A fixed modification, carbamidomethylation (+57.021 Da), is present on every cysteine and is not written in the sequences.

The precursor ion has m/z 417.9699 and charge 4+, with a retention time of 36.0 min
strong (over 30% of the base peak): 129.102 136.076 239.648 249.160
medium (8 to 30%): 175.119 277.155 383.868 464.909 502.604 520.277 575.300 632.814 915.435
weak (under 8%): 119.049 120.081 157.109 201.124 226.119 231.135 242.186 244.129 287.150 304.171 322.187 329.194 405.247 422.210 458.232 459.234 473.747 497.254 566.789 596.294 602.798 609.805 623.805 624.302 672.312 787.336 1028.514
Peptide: YLKDWAREEFRR, very high
Modifications: none | Chemical formula: C76H113N23O20 | Calculated monoisotopic mass: 1667.8532 Da | Explained intensity: 82% | From protein: LYR motif-containing protein 2 (LYRM2, Q9NU23) | Position in protein: 44-55 | Taxon: Homo sapiens | Precursor neutral mass: 1667.850 Da
Fragment ions: 120.08 -> imm F; 136.08 -> imm Y; 157.11 -> y1-H2O; 175.12 -> y1; 231.14 -> y3-NH3++; 239.65 -> y3++; 242.19 -> int LK; 244.13 -> int KD; 249.16 -> a2; 277.16 -> b2; 304.17 -> y4++; 383.87 -> y8+++; 405.25 -> b3; 422.21 -> y9+++; 464.91 -> y10+++; 473.75 -> y7-NH3++; 502.60 -> y11+++; 520.28 -> b4; 566.79 -> y8-NH3++; 575.30 -> y8++; 596.29 -> b9++; 623.81 -> y9-H2O++; 624.30 -> y9-NH3++; 632.81 -> y9++

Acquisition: Organism of origin: Homo sapiens. For digestion, trypsin was used. Fragmentation method: HCD.